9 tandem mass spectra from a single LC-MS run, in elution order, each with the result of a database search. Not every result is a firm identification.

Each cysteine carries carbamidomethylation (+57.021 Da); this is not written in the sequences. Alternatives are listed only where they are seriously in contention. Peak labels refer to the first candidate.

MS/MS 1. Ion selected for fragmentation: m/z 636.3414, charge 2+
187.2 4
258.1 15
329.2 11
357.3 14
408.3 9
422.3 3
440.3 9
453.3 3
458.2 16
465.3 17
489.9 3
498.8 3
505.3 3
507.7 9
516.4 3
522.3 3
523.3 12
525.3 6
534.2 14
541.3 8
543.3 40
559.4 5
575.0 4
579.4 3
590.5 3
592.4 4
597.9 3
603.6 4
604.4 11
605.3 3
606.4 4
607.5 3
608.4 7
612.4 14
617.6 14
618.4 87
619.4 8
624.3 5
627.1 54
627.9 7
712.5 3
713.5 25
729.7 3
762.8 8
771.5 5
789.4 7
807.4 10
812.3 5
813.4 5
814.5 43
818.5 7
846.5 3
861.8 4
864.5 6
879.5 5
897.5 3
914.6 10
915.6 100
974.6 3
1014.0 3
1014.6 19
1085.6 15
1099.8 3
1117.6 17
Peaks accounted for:
- y(4), 408.3
- y(5) +G, 465.3
- y(6) +M[+15.9949], 612.4
- y(7) +T, 713.5
- y(8) +T, 814.5
- y(9) +T, 915.6
- y(10) +V, 1014.6
- y(10)++, 507.7
- y(11) +A, 1085.6
- y(11)++, 543.3
- b(2) +SV, 187.2
- b(3) +A, 258.1
- b(4) +V, 357.3
- b(6) +TT, 559.4
- b(8) +TM[+15.9949], 807.4
- b(9) +G, 864.5
- b(12) +PGV, 1117.6
- y(9)-H2O, 897.5
- b(5)-H2O, 440.3
- b(6)-H2O, 541.3
- b(8)-H2O, 789.4
- b(9)-H2O, 846.5
- a(4), 329.2
- b(5) or y(9)++, 458.2
- prec-H2O++, 627.1
First choice: SVAVTTTM[+15.9949]GPGVK[+8.0142] [0.99]
Mass error: +0.0 ppm

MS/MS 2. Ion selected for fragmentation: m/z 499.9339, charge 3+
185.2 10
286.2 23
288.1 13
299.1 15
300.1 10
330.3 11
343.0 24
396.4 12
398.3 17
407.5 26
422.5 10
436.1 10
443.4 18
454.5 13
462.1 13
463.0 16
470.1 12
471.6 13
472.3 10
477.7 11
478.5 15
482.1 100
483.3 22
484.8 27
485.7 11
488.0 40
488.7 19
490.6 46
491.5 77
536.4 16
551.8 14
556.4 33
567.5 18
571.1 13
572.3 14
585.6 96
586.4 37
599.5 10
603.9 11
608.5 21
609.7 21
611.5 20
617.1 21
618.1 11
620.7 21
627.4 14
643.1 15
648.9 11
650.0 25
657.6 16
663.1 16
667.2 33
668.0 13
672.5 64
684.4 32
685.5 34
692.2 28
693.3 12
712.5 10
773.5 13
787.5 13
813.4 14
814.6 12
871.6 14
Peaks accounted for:
- y(3) +IQK[+8.0142], 396.4
- y(5) +CA, 627.4
- y(6) +G, 684.4
- y(6)++, 343.0
- y(7) +E, 813.4
- y(7)++, 407.5
- b(3) +R[+10.0083]LY, 443.4
- b(4) +I, 556.4
- b(5) +E, 685.5
- b(7) +EG, 871.6
- b(9)++ +CA, 551.8
- b(10)++ +I, 608.5
- b(11)++ +Q, 672.5
First choice: R[+10.0083]LYIEEGCAIQK[+8.0142] [0.99]
Mass error: +1.5 ppm

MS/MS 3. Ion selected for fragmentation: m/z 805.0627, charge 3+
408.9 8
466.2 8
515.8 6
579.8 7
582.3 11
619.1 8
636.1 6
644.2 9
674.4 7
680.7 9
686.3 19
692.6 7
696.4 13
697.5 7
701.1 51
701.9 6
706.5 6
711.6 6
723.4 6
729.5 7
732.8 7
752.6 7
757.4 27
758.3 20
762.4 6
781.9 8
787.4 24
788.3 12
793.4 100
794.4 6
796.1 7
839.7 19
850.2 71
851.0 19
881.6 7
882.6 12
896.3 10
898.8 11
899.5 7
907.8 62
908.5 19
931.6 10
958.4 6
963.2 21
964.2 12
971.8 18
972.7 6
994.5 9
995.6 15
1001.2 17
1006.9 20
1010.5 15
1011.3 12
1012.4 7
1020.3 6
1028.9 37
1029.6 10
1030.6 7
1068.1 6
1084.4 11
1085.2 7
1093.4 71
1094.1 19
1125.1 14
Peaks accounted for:
- y(7)++, 408.9
- y(8) +D, 931.6
- y(8)++, 466.2
- y(9)++ +V, 515.8
- y(10)++ +Q, 579.8
- y(11)++ +Q, 644.2
- y(12)++ +N, 701.1
- y(13)++ +I, 757.4
- y(15)++ +GQ, 850.2
- y(16)++ +D, 907.8
- y(17)++ +Q, 971.8
- y(18)++ +N, 1028.9
- y(19)++ +E, 1093.4
- b(8), 899.5
- b(5)-NH3, 582.3
- b(6)-H2O, 696.4
- b(9)-H2O, 994.5
- y(18)+++ or a(6), 686.3
- b(6)-H2O 13C, 697.5
First choice: QVENQDGQINQQVDNAKENIK as its M+1 isotope [0.70]; else QVENQDGQIN[+0.9840]QQVDNAKENIK [0.10]; else QVENQDGQINQ[+0.9840]QVDNAKENIK [0.05]

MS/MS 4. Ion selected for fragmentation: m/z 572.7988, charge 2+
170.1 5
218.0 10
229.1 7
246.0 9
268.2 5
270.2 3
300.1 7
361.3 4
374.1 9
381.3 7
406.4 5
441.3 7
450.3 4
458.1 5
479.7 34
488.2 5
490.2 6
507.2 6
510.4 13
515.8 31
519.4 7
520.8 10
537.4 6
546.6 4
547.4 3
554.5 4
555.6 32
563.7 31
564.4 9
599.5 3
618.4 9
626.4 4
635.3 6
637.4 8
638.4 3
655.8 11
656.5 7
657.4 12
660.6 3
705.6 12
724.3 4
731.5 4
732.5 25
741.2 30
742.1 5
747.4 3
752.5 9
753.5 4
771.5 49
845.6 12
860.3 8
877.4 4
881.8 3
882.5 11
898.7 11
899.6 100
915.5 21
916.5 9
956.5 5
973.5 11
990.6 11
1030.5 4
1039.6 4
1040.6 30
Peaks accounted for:
- y(2) +LK[+8.0142], 268.2
- y(3) +L, 381.3
- y(4) +E, 510.4
- y(5) +F, 657.4
- y(6) +N, 771.5
- y(7) +Q, 899.6
- y(7)++, 450.3
- y(8) +M, 1030.5
- y(8)++, 515.8
- b(2) +NM, 246.0
- b(3) +Q, 374.1
- b(4) +N, 488.2
- b(5) +F, 635.3
- b(7) +EL, 877.4
- b(8) +L, 990.6
- y(7)-NH3, 882.5
- b(2)-NH3, 229.1
- b(6)-NH3, 747.4
- b(8)-NH3, 973.5
- a(2), 218.0
- prec-H2O++, 563.7
First choice: NMQNFELLK[+8.0142] [0.99]
Mass error: -0.6 ppm

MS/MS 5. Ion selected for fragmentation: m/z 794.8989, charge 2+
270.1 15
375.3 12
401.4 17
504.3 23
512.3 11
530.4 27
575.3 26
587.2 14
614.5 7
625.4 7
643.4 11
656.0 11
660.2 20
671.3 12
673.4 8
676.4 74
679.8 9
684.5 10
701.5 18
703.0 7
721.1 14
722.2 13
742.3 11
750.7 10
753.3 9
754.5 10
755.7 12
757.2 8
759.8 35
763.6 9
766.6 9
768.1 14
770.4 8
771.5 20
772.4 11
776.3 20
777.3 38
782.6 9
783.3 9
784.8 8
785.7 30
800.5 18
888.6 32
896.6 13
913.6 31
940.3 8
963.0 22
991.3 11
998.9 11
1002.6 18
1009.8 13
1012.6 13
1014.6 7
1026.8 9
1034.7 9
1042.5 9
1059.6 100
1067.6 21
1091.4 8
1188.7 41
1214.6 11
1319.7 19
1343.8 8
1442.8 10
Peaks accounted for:
- y(3) +EVK, 375.3
- y(4) +E, 504.3
- y(5) +A, 575.3
- y(6) +T, 676.4
- y(8) +VI, 888.6
- y(9) +N, 1002.6
- y(10) +G, 1059.6
- y(11) +E, 1188.7
- y(12) +M, 1319.7
- b(3) +[+26.0157]-SGV, 270.1
- b(4) +M, 401.4
- b(6) +EG, 587.2
- b(7) +N, 701.5
- b(8) +V, 800.5
- b(9) +I, 913.6
- b(10) +T, 1014.6
- b(12) +AE, 1214.6
- b(13) +E, 1343.8
- b(14) +V, 1442.8
- y(7)-H2O, 771.5
- b(5)-H2O, 512.3
- b(8)-NH3, 783.3
- b(9)-NH3, 896.6
- b(11)-H2O, 1067.6
- b(5) or y(10)++, 530.4
- prec-H2O++, 785.7
- y(7)-H2O 13C, 772.4
First choice: [+26.0157]-SGVMEGNVITAEEVK [0.85]
Mass error: +1.1 ppm

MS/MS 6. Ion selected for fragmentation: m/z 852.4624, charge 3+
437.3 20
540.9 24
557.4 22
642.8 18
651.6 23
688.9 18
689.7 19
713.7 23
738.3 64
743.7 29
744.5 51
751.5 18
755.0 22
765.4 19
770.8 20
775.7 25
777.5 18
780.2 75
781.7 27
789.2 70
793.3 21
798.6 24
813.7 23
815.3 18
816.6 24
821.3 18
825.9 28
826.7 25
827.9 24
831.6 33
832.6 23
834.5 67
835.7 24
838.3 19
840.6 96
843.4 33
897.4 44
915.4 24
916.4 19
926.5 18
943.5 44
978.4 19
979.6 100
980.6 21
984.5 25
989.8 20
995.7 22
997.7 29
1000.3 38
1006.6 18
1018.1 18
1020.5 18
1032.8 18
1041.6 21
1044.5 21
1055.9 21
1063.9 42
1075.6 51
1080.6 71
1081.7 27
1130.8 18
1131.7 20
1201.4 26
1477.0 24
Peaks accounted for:
- y(9), 979.6
- y(10) +T, 1080.6
- y(14)++, 780.2
- b(8), 798.6
- b(9) +Q, 926.5
- b(10) +A, 997.7
- b(13)++ +TDY, 688.9
- b(14)++ +V, 738.3
- b(15)++ +T, 789.2
- b(18)++ +PIV, 943.5
- b(23)++, 1201.4
- y(7)-H2O, 751.5
- y(5) or b(6), 557.4
- y(18)++ or b(19)++, 1000.3
- y(9) 13C, 980.6
- y(10) 13C, 1081.7
First choice: VLTAATQLQATDYVTPIVLGDETK[+8.0142] [0.90]
Mass error: +1.3 ppm

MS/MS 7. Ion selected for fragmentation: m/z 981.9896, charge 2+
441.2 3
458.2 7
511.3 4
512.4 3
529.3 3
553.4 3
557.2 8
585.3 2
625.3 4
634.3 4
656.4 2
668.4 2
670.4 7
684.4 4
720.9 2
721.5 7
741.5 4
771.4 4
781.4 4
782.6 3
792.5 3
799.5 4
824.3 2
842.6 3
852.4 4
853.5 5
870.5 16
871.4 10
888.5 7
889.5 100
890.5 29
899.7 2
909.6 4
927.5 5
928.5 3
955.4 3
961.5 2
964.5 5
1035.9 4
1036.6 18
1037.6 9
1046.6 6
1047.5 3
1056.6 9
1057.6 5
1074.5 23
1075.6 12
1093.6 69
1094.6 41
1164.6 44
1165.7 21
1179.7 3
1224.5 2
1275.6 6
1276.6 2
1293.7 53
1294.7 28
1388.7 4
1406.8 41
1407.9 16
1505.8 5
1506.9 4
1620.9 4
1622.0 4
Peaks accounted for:
- y(6), 634.3
- y(7) +S, 721.5
- y(8) +A, 792.5
- y(9) +P, 889.5
- y(10) +F, 1036.6
- y(11) +G, 1093.6
- y(12) +A, 1164.6
- y(13) +E, 1293.7
- y(14) +I, 1406.8
- y(15) +V, 1505.8
- y(16) +D, 1620.9
- b(4), 458.2
- b(5) +V, 557.2
- b(6) +I, 670.4
- b(7) +E, 799.5
- b(8) +A, 870.5
- b(9) +G, 927.5
- b(10) +F, 1074.5
- y(13)-H2O, 1275.6
- b(7)-H2O, 781.4
- b(8)-H2O, 852.4
- b(9)-H2O, 909.6
- b(10)-H2O, 1056.6
- b(12)-H2O, 1224.5
- a(7), 771.4
- a(8), 842.6
- a(10), 1046.6
- b(7)-H2O 13C, 782.6
- b(8) 13C, 871.4
- y(9) 13C, 890.5
- b(9) 13C, 928.5
- y(10) 13C, 1037.6
- b(10)-H2O 13C, 1057.6
- b(10) 13C, 1075.6
- y(11) 13C, 1094.6
- y(12) 13C, 1165.7
- y(13) 13C, 1294.7
- y(14) 13C, 1407.9
- y(15) 13C, 1506.9
- y(16) 13C, 1622.0
First choice: WGVDVIEAGFPASSTGSFK[+8.0142] [0.99]
Mass error: +1.6 ppm

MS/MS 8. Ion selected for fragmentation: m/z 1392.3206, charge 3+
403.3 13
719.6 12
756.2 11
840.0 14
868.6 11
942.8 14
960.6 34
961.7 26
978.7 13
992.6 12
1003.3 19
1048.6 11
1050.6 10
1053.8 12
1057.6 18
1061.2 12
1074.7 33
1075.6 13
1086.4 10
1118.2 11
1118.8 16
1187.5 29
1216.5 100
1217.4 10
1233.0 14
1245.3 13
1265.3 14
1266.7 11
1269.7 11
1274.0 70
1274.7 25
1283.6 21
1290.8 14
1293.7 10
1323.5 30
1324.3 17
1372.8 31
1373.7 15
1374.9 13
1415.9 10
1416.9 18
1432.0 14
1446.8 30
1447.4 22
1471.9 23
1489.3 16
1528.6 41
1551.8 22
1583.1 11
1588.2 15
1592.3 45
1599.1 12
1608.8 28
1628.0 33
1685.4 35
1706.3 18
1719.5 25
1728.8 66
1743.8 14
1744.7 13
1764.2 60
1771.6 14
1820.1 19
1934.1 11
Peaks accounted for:
- y(9), 960.6
- y(13), 1416.9
- y(20)++, 1118.8
- y(22)++ +PV, 1216.5
- y(23)++ +D, 1274.0
- y(24)++ +V, 1323.5
- y(25)++ +V, 1372.8
- y(26)++ +F, 1446.8
- y(27)++ +Y, 1528.6
- y(28)++ +Q, 1592.3
- y(29)++ +A, 1628.0
- y(32)++ +ASN, 1764.2
- b(12), 1283.6
- b(16), 1743.8
- y(10)-H2O, 1057.6
- y(12)-H2O, 1269.7
- y(31)-H2O++, 1719.5
- y(9) 13C, 961.7
- b(16) 13C, 1744.7
First choice: AGEVYEASNAQYFVVDPVMVCKGEDEVLN[+0.9840]PGNTEAMIK [0.30]; else AGEVYEASNAQYFVVDPVMVCKGEDEVLNPGN[+0.9840]TEAMIK [0.05]
Positional isomers that this scan does not fully resolve.

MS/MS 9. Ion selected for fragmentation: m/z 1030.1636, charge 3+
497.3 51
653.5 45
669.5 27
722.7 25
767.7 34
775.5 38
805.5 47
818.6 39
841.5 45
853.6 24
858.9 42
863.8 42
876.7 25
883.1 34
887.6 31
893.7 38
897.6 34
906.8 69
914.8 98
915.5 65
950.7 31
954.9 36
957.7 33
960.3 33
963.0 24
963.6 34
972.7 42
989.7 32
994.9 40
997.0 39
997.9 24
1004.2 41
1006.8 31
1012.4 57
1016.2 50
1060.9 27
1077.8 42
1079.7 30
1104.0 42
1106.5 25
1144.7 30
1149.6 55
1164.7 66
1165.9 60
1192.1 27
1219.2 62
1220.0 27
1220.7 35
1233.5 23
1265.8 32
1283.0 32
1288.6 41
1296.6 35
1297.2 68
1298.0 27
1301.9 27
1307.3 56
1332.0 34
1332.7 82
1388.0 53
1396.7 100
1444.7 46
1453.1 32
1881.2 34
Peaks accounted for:
- y(4), 497.3
- y(6) +GV, 653.5
- y(8) +FN, 914.8
- y(9) +Y, 1077.8
- y(10) +S, 1164.7
- y(20)++, 1104.0
- b(10), 1012.4
- b(16)++, 805.5
- b(18)++ +AM, 906.8
- b(19)++ +I, 963.0
- b(20)++ +S, 1006.8
- b(25)++, 1296.6
- b(26)++ +A, 1332.0
- b(28)++ +QL, 1453.1
- a(7), 669.5
- y(10) 13C, 1165.9
First choice: SAHASENADEALNALDAMISYFNGVAQLR[+10.0083] [0.90]
Mass error: +3.1 ppm

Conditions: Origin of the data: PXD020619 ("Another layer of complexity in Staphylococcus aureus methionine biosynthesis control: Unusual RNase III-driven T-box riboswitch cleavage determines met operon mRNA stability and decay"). Species: Staphylococcus aureus subsp. aureus str. Newman. The sample was digested using trypsin. Fragmentation was carried out by CID. MS2 resolution: low (0.5 m/z tolerance).